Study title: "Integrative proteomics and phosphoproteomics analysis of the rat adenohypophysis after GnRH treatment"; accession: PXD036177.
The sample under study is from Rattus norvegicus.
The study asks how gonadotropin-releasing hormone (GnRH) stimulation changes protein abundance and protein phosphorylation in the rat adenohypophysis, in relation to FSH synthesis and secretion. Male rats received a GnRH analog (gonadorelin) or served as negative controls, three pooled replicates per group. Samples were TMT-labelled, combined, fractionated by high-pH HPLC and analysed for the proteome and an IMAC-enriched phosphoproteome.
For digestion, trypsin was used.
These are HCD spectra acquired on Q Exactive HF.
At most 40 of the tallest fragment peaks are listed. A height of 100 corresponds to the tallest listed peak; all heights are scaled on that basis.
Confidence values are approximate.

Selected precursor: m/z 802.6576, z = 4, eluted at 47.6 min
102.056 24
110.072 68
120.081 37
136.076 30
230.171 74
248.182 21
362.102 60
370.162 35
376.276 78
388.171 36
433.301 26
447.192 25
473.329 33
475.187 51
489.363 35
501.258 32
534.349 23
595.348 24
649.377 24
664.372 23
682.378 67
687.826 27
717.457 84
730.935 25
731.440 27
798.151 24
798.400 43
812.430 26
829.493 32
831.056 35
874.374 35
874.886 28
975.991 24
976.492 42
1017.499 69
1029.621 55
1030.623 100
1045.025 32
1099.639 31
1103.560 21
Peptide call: [TMT6plex]-FAFSPLSEEDEEDEQK[TMT6plex]EPMLK[TMT6plex] + a sodium ion in place of a proton (+21.982 Da) (site open)
Probability correct: 0.40
Not ruled out: -
What each peak is: y4 717.457 | y1 376.276 | tag ion 230.171 | b4 682.378 | precursor-NH3⁴⁺ 798.400 | imm(F) 120.081 | y2 489.363 | y8²⁺ 13C 731.440 | y8²⁺ 730.935 | imm(E) 102.056 | precursor-H2O⁴⁺ 798.151 | b3 595.348 | b4-H2O 664.372